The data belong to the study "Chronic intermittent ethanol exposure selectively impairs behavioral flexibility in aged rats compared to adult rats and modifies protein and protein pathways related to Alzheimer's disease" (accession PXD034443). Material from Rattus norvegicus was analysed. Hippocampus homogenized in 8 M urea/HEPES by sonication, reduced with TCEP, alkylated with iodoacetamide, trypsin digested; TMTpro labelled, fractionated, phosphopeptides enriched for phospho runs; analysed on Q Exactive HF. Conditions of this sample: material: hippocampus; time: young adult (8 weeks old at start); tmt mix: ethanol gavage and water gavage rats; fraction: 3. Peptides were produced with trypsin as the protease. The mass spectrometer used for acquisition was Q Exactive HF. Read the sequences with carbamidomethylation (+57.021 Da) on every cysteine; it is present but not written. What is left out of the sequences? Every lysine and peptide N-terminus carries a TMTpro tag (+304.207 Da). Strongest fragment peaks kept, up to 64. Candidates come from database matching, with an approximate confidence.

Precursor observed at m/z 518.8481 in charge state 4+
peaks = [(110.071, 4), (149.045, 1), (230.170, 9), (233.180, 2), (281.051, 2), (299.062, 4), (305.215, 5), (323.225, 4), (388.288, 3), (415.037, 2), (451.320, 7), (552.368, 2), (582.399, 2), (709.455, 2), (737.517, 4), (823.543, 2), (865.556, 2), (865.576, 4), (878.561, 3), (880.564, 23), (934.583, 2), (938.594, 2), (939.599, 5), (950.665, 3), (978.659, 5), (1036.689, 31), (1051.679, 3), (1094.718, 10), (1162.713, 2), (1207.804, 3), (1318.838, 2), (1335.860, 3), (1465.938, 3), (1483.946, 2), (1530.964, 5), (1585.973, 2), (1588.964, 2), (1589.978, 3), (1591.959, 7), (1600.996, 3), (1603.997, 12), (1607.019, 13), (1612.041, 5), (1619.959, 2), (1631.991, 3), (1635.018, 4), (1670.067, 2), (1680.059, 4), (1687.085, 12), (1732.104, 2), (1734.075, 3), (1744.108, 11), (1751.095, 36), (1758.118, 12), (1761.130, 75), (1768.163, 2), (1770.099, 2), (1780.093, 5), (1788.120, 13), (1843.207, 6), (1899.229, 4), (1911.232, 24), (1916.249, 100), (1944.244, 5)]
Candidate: KQLGPGKK (confidence 90%)
PTMs: only the fixed ones
Molecular formula: C70[13C]28H170N16[15N]8O22
Theoretical neutral mass: 2071.3624 Da
Precursor mass error: +0.4 ppm
Measured neutral mass: 2071.363 Da
Order not shown by the fragments: G4-K7
Ion assignments:
305.215	tag ion
451.320	y1+
737.517	b1+
865.576	b2+
950.665	a3+
978.659	b3+
1036.689	prec++
1094.718	y5+
1207.804	y6+
1318.838	y7-NH3+
1335.860	y7+